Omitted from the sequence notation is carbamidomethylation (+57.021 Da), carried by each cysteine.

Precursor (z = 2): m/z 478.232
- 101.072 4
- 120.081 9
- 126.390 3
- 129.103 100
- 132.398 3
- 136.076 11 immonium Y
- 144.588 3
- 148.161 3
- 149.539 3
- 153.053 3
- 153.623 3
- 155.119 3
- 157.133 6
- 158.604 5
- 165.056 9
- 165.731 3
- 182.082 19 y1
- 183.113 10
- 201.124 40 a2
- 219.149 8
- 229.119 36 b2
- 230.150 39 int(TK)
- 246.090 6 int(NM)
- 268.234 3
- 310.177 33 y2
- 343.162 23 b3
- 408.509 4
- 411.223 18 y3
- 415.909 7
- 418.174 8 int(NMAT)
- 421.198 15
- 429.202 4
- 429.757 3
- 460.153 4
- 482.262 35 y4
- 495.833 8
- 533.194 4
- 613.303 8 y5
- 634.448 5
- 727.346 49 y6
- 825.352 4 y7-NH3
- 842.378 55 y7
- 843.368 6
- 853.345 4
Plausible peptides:
* LDNMATKY | 99%
Modified residues: none
Intensity explained: 61%
Bonds covered: 7 of 7
Stretches of unproven order: none

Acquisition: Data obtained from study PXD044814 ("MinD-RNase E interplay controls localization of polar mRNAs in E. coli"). The sample under study is from Escherichia coli. Minicells purified and lysed; anti-GFP pull-down of MS2-GFP-bound mRNA-protein complexes; on-bead trypsin digestion, C18 stage tips; nano-UPLC (Easy-nLC1000) 240-min gradient on Q Exactive Plus, HCD; MaxQuant/Perseus analysis. The sample: strain: chi1488 (minicell-producing); material: minicells (cell poles); extract: anti-GFP pull-down of MS2-GFP-bound RNA, on-bead tryptic digest. The peptides come from proteins digested with trypsin. Spectra from Q Exactive Plus. These are deconvoluted peaks, so an ion of higher charge, the precursor included, can appear at its 1+ m/z.